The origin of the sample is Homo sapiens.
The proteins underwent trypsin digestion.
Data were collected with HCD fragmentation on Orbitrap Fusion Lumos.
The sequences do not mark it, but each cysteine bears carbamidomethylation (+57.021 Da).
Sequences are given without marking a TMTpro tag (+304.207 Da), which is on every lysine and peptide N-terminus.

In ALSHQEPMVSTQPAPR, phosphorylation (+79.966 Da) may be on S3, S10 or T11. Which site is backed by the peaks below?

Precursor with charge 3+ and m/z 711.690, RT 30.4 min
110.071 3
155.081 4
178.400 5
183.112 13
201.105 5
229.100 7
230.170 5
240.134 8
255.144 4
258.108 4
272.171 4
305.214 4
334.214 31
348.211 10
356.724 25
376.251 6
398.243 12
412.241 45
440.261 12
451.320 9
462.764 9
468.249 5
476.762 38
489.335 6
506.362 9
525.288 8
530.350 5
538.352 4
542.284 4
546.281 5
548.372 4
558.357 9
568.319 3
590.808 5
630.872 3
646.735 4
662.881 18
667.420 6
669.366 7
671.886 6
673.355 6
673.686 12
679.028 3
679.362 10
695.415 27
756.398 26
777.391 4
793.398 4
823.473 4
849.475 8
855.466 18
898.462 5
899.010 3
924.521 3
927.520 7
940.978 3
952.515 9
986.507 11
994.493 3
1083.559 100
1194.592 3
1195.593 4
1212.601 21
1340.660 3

The assignment to S3 agrees with y7 at 756.398, y10 at 1083.559 and y11 at 1212.601, while the assignment to S10 does not. Compatible with y7 at 756.398, y10 at 1083.559 and y11 at 1212.601: S3. Not compatible: T11. Modification site S3, peptide ALS(ph)HQEPMVSTQPAPR.

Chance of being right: 0.99
Matched peaks:
m/z 272.171: y2
m/z 440.261: y4
m/z 568.319: y5
m/z 669.366: y6
m/z 756.398: y7
m/z 855.466: y8
m/z 986.507: y9
m/z 1083.559: y10
m/z 542.284: y10(2+)
m/z 1212.601: y11
m/z 1340.660: y12
m/z 376.251: b1
m/z 489.335: b2
m/z 793.398: b4
m/z 255.144: y2-NH3
m/z 1194.592: y11-H2O
m/z 558.357: b3-H3PO4
m/z 695.415: b4-H3PO4
m/z 348.211: b4-H3PO4(2+)
m/z 823.473: b5-H3PO4
m/z 412.241: b5-H3PO4(2+)
m/z 952.515: b6-H3PO4
m/z 476.762: b6-H3PO4(2+)
m/z 525.288: b7-H3PO4(2+)
m/z 590.808: b8-H3PO4(2+)
m/z 679.028: p-H3PO4(3+)
m/z 201.105: PM-CO internal
m/z 229.100: PM internal
m/z 258.108: QE internal
m/z 110.071: imm. H
m/z 305.214: whole tag
m/z 1195.593: y11-H2O M+1